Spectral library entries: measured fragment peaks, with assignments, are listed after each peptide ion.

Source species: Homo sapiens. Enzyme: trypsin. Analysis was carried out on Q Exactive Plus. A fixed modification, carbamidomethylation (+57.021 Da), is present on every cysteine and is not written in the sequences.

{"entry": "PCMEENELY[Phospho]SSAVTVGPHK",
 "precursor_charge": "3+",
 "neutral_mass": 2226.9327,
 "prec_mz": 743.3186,
 "MZ": [129.102,136.066,147.112,152.057,216.042,226.155,235.118,244.093,258.090,284.171,299.061,301.060,331.068,349.220,357.120,363.717,365.191,377.716,381.224,389.132,394.243,438.247,471.329,518.171,537.313,623.709,638.362,647.214,657.368,693.848,737.429,738.475,761.258,808.469,853.498,890.302,895.501,982.535,986.371,1003.378],
 "abundance": [0.44,0.13,0.08,0.33,1.00,0.14,0.09,0.07,0.19,0.17,0.21,0.09,0.07,0.07,0.08,0.08,0.09,0.08,0.09,0.09,0.15,0.58,0.52,0.18,0.17,0.20,0.71,0.28,0.09,0.21,0.48,0.17,0.27,0.33,0.22,0.46,0.24,0.58,0.30,0.29],
 "label": ["y1-H2O","","y1","","imm Y(ph)","","int PH","int EN","b2","y2","","","int Y[Phospho]S","","int LY[Phospho]","","","","y3","b3","","y4","","b4","y5","","y6","b5","","","y7","","b6","y8","","b7","y9","y10","b8-NH3","b8"]}
Probability: 0.95

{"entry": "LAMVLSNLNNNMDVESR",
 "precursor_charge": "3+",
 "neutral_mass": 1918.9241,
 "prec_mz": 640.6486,
 "MZ": [136.062,152.057,157.133,158.338,175.118,185.128,203.121,205.182,231.115,262.150,269.080,271.147,302.153,316.169,391.193,415.238,428.250,490.262,605.288,736.328,739.093,794.359],
 "abundance": [0.11,0.34,0.17,0.08,0.13,0.46,0.13,0.08,0.12,0.67,0.08,0.15,0.11,0.38,0.33,0.09,0.08,0.58,1.00,0.68,0.10,0.14],
 "label": ["","","a2","","y1","b2","int MV-CO","","int MV","y2","","","int AMV","b3","y3","b4","int LSNL","y4","y5","y6","",""]}
Probability: 0.99

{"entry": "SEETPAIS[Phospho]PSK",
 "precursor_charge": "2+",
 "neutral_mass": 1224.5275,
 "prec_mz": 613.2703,
 "MZ": [126.055,129.102,130.085,136.062,147.112,152.056,154.049,157.131,169.097,171.076,175.119,185.092,189.087,213.086,217.081,231.097,324.106,331.196,341.199,346.123,351.201,362.203,390.187,400.216,498.197,513.301,516.292,555.316,563.823,572.827,584.341,603.823,663.375,681.392,779.367,782.440,893.469,901.521,911.482,939.516],
 "abundance": [0.11,0.25,0.08,0.17,0.13,0.10,0.14,0.06,0.07,0.15,0.17,0.08,0.59,0.16,0.70,0.08,0.15,0.17,0.11,0.15,0.11,0.08,0.13,0.14,0.09,0.20,0.11,0.10,0.91,0.27,0.10,0.09,0.09,1.00,0.48,0.17,0.18,0.13,0.17,0.11],
 "label": ["","y1-H2O","y1-NH3","","y1","","","","int PA","","","int PS","a2","int ET-H2O","b2","int ET","","y3","y7-H3PO4 2+","b3","","","y7 2+","y4-H3PO4","y4","y5-H3PO4","","","","","y6-H3PO4","","","y7-H3PO4","y7","y8-H3PO4","","","y9-H3PO4",""]}
Probability: 0.99